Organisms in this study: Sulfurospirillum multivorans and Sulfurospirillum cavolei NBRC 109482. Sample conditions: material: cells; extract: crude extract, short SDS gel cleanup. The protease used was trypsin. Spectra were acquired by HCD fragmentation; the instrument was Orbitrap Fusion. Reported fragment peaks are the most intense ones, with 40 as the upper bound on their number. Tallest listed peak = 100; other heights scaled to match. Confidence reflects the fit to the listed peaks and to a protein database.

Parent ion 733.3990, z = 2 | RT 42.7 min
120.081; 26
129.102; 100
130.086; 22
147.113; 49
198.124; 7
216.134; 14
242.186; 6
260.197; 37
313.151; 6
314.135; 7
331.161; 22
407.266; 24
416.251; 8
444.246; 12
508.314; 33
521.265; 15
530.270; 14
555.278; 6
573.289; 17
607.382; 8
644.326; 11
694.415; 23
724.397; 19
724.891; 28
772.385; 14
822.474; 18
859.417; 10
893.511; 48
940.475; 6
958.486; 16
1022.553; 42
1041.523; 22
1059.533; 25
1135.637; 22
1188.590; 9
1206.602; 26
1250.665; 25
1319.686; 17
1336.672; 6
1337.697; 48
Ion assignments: 147.11 -> y1+ +K, 260.20 -> y2+ +L, 407.27 -> y3+ +F, 508.31 -> y4+ +T, 607.38 -> y5+ +V, 694.42 -> y6+ +S, 822.47 -> y7+ +Q, 893.51 -> y8+ +A, 1022.55 -> y9+ +E, 1135.64 -> y10+ +L, 1250.67 -> y11+ +D, 1337.70 -> y12+ +S, 216.13 -> b2+ +KS, 331.16 -> b3+ +D, 444.25 -> b4+ +L, 573.29 -> b5+ +E, 644.33 -> b6+ +A, 772.39 -> b7+ +Q, 859.42 -> b8+ +S, 958.49 -> b9+ +V, 1059.53 -> b10+ +T, 530.27 -> b10++, 1206.60 -> b11+ +F, 1319.69 -> b12+ +L, 129.10 -> y1-H2O+, 130.09 -> y1-NH3+, 242.19 -> y2-H2O+, 198.12 -> b2-H2O+, 313.15 -> b3-H2O+, 314.14 -> b3-NH3+, 555.28 -> b5-H2O+, 940.48 -> b9-H2O+, 1041.52 -> b10-H2O+, 521.27 -> b10-H2O++, 1188.59 -> b11-H2O+, 416.25 -> a4+, 724.40 -> precursor-H2O++, 724.89 -> precursor-NH3++, 120.08 -> Imm-F
Best candidate: KSDLEAQSVTFLK (0.99)
Mods: none; Precursor mass error: +0.7 ppm; Intensity explained: 99%; Backbone bonds with an ion: 12 of 12; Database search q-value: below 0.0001; Precursor neutral mass: 1464.783 Da; Stretches of unproven order: none